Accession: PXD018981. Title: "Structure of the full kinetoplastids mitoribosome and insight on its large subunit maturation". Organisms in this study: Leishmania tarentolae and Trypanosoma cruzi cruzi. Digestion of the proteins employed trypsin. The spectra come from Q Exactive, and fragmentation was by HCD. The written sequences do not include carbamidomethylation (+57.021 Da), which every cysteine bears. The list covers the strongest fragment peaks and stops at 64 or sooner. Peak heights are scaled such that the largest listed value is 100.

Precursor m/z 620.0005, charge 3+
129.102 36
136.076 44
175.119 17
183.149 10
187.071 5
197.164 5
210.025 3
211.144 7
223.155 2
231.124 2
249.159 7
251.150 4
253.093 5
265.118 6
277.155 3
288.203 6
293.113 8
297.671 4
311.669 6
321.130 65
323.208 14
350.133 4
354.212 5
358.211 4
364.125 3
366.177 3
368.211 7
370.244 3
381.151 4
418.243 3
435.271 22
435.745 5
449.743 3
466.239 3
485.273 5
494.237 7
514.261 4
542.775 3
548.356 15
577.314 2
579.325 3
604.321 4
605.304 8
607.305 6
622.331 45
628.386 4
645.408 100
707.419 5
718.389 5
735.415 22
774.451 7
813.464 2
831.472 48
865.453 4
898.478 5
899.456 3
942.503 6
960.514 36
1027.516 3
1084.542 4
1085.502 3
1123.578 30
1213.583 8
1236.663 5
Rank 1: KLQDHLYEGEPLFLR
ID confidence: almost certain, 99%
Lower-ranked matches: -
Modifications: none
Precursor error: +0.6 ppm
Intensity explained: 80%
Cleavages seen: 13 of 14
Protein match: Phosphotyrosine protein phosphatase I domain-containing protein (LtaPh_0102000, A0A640K8P2)
Protein positions: 245-259
Order taken from the database: L2-Q3
Peak labels: y1 = 175.119, y2 = 288.203, y3 = 435.271, y4 = 548.356, y5 = 645.408, y5++ = 323.208, y6 = 774.451, y7 = 831.472, y8 = 960.514, y9 = 1123.578, y10 = 1236.663, y14++ = 865.453, b3 = 370.244, b4 = 485.273, b5 = 622.331, b5++ = 311.669, b6 = 735.415, b6++ = 368.211, b7 = 898.478, b7++ = 449.743, b8 = 1027.516, b8++ = 514.261, b9 = 1084.542, b9++ = 542.775, b10 = 1213.583, y3-NH3 = 418.243, y5-NH3 = 628.386, y7-H2O = 813.464, y8-H2O = 942.503, b5-H2O = 604.321, b5-NH3 = 605.304, b6-NH3 = 718.389, a6 = 707.419, internal PL-CO = 183.149, internal EG = 187.071, internal PL = 211.144, internal HL-CO = 223.155, internal LY-CO = 249.159, internal HL = 251.150, internal DH = 253.093, internal YE-CO = 265.118, internal LY = 277.155, internal YE = 293.113, internal YEG = 350.133, internal PLF = 358.211, internal DHL = 366.177, internal QDH = 381.151, internal LQDH = 494.237, imm(Y) = 136.076